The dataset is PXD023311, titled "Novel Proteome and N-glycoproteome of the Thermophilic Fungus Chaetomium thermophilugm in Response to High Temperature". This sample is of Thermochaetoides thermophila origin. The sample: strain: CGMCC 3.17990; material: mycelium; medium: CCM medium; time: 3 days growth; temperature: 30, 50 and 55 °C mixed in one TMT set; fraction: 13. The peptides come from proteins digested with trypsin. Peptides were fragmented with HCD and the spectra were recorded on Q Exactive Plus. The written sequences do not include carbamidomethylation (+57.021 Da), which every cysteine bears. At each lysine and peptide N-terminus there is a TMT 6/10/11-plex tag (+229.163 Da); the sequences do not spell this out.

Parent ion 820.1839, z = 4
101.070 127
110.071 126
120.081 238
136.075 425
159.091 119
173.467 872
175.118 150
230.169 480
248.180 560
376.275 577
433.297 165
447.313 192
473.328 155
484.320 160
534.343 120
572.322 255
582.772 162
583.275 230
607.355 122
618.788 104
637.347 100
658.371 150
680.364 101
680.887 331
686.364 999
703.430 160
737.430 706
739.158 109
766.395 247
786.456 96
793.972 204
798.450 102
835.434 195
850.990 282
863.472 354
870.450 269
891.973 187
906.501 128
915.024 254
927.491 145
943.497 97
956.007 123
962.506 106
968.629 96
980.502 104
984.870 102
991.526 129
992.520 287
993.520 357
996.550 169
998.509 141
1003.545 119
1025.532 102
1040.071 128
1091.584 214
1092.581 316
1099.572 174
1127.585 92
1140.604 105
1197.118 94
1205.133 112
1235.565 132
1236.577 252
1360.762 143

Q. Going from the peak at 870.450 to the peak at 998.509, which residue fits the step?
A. Observed 128.059, residue mass 128.059, matched to glutamine (Q).

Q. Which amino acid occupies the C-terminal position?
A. Residue: lysine (K).

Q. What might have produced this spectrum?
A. EVNNPSQSNSYQNILFMDAYKK, 99%

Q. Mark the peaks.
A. 376.275 y1; 484.320 y4²⁺; 607.355 y6²⁺; 1360.762 y7; 680.887 y7²⁺; 737.430 y8²⁺; 793.972 y9²⁺; 850.990 y10²⁺; 915.024 y11²⁺; 996.550 y12²⁺; 1040.071 y13²⁺; 1140.604 y15²⁺; 572.322 b3; 686.364 b4; 870.450 b6; 998.509 b7; 906.501 y11-NH3²⁺; 766.395 b5-NH3; 980.502 b7-H2O; 658.371 a4; 101.070 imm Q; 120.081 imm F; 136.075 imm Y; 230.169 tag ion

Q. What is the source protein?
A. Nucleoporin NUP145 (NUP145, G0SAK3, Chaetomium thermophilum), residues 184 to 205.

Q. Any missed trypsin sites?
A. 1 missed: after K21.